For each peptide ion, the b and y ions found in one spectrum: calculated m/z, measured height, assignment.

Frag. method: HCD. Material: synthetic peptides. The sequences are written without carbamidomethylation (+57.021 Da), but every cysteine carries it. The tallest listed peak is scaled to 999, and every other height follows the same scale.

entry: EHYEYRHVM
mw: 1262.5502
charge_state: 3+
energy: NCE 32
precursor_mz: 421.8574
Mz: [150.058, 249.127, 267.109, 353.179, 417.700, 430.172, 439.693, 508.223, 542.287, 557.757, 705.350, 834.393, 878.379, 997.456, 1015.438]
height: [999, 233, 516, 117, 83, 117, 83, 200, 100, 100, 283, 216, 266, 216, 83]
label: ["y(1)", "y(2)", "b(2)", "y(5)^2+", "y(6)^2+", "b(3)", "b(6)^2+", "b(7)^2+", "y(4)", "b(8)^2+", "y(5)", "y(6)", "b(6)", "y(7)", "b(7)"]

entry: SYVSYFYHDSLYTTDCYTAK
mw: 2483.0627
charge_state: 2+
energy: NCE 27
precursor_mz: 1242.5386
Mz: [218.150, 251.103, 319.198, 350.171, 437.203, 642.292, 858.366, 959.414, 1024.441, 1047.457, 1067.957, 1117.491, 1122.477, 1322.593, 1362.600, 1437.620, 1574.679, 1737.742, 1884.811]
height: [250, 480, 300, 260, 190, 809, 190, 539, 190, 210, 789, 450, 609, 390, 230, 420, 999, 330, 270]
label: ["y(2)", "b(2)", "y(3)", "b(3)", "b(4)", "y(5)", "y(7)", "y(8)", "y(16)^2+", "b(8)", "y(17)^2+", "y(18)^2+", "y(9)", "y(11)", "b(11)", "y(12)", "y(13)", "y(14)", "y(15)"]

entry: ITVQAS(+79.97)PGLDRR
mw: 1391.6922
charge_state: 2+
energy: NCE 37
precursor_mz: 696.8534
Mz: [175.119, 215.139, 331.220, 357.206, 442.266, 446.247, 713.405, 947.460]
height: [799, 529, 999, 320, 90, 40, 270, 190]
label: ["y(1)", "b(2)", "y(2)", "y(6)^2+", "b(4)", "y(3)", "y(6)", "b(9)"]